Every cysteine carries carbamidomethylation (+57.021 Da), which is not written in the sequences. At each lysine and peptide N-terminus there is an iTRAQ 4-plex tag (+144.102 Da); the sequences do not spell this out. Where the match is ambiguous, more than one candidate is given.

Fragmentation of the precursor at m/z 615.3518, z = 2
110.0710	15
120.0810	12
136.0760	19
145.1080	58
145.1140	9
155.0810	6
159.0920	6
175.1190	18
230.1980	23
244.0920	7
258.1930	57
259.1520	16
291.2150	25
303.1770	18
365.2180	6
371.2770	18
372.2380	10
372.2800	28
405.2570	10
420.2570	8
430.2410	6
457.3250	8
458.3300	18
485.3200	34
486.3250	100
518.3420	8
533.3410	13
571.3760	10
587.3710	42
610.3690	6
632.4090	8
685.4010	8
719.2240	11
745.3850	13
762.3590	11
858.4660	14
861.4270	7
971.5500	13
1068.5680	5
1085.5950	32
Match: NLLEALEQR (prob. 99%)
Chemical formula: C50[13C]3H92N15[15N]O17
Explained intensity: 29%
Backbone bonds with an ion: 6 of 8
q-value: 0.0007
Protein match: Coiled-coil and C2 domain-containing protein 1A (Cc2d1a, Q8K1A6)
Protein positions: 340-348
Neutral mass: 1228.689 Da
Order not fixed by the main ion series: E4-A5, L6-E7
Interpreted peaks:
110.0710	15 "?"
120.0810	12 "?"
136.0760	19 "?"
145.1080	58 "cleaved tag"
145.1140	9 "?"
155.0810	6 "?"
159.0920	6 "?"
175.1190	18 "y1"
230.1980	23 "?"
244.0920	7 "?"
258.1930	57 "?"
259.1520	16 "b1"
291.2150	25 "?"
303.1770	18 "y2"
365.2180	6 "?"
371.2770	18 "?"
372.2380	10 "b2"
372.2800	28 "?"
405.2570	10 "?"
420.2570	8 "?"
430.2410	6 "?"
457.3250	8 "a3"
458.3300	18 "?"
485.3200	34 "b3"
486.3250	100 "?"
518.3420	8 "?"
533.3410	13 "?"
571.3760	10 "?"
587.3710	42 "?"
610.3690	6 "?"
632.4090	8 "?"
685.4010	8 "b5"
719.2240	11 "?"
745.3850	13 "y6"
762.3590	11 "?"
858.4660	14 "y7"
861.4270	7 "?"
971.5500	13 "y8"
1068.5680	5 "?"
1085.5950	32 "?"

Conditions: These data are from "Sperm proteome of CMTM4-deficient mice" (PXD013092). Source species: Mus musculus. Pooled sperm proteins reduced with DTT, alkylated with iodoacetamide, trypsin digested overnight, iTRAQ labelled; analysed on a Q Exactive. The sample: material: sperm; itraq mix: Cmtm4 knockout and wild type. Cleavage enzyme: trypsin. Instrument | Q Exactive.